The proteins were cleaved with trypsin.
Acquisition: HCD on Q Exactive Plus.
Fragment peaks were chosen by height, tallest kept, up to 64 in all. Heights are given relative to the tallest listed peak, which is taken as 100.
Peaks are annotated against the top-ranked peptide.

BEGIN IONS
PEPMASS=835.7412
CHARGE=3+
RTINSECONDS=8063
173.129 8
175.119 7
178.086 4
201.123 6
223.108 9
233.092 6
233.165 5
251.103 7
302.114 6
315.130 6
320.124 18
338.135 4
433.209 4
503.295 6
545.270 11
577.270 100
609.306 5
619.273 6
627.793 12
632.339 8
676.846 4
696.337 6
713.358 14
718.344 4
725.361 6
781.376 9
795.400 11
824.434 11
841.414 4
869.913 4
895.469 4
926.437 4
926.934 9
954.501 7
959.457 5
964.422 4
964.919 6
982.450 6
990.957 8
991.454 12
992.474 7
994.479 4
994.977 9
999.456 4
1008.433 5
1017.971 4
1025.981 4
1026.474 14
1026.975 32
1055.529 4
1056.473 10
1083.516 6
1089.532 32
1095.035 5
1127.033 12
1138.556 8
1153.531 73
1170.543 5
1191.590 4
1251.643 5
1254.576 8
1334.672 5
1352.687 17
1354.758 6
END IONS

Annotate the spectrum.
{"175.119": "y1 +R", "503.295": "y4 +TQV", "632.339": "y5 +E", "795.400": "y6 +Y", "999.456": "y8 +GM(ox)", "1056.473": "y9 +G", "1153.531": "y10 +P", "577.270": "y10^2+", "1254.576": "y11 +T", "627.793": "y11^2+", "725.361": "b6", "824.434": "b7 +V", "895.469": "b8 +A", "1138.556": "b10 +QD", "1251.643": "b11 +L", "1352.687": "b12 +T", "676.846": "b12^2+", "992.474": "y9-CH4SO", "1089.532": "y10-CH4SO", "545.270": "y10-CH4SO^2+", "1334.672": "b12-H2O", "315.130": "internal AQD"}

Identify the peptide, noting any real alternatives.
GKQTYFVAQDLTPGGM(ox)YETQVR, 0.99
Probable second peptide in the scan: YSSIAENTLDTDHSTGISPAM(ox)FK/3 at m/z 834.39, with b2 251.103, b3 338.135, y5 609.306, y6 696.337, y11 1191.590